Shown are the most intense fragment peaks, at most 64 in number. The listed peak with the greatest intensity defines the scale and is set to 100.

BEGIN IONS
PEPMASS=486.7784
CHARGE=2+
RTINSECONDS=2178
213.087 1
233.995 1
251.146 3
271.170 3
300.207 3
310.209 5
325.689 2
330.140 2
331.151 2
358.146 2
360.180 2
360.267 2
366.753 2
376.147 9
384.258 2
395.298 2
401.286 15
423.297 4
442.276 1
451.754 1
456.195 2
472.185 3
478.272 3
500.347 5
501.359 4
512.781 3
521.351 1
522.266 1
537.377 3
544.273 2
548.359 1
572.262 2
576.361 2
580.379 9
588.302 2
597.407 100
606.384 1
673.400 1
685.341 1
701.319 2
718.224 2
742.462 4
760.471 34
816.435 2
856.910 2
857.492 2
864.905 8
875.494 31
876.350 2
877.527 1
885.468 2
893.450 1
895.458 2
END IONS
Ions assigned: b2 = 213.09 | int PVI = 310.21 | b3-H2O = 358.15 | b3 = 376.15 | y3-NH3 = 384.26 | y3 = 401.29 | int PVII = 423.30 | p-NH3(2+) = 478.27 | y4 = 500.35 | a5 = 544.27 | b5 = 572.26 | y5-NH3 = 580.38 | y5 = 597.41 | y6 = 760.47 | y7-H2O = 857.49 | y7 = 875.49
Proposed peptide: PDYPVIIR
Conf.: 0.99
Next best: -
Modified residues: none; Precursor mass error: -1.8 ppm; Bonds covered: 5 of 7; Species: Caulobacter vibrioides; Cleavage: one end was not made by the enzyme; Residues whose order the peaks leave open: I6-R8

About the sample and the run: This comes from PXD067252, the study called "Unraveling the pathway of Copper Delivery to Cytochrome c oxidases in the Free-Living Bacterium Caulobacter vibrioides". The biological source of the sample is Caulobacter vibrioides NA1000. Experimental condition: strain: NA1000; material: whole cells. Digestion was done with trypsin. Mass spectrometer: timsTOF Pro.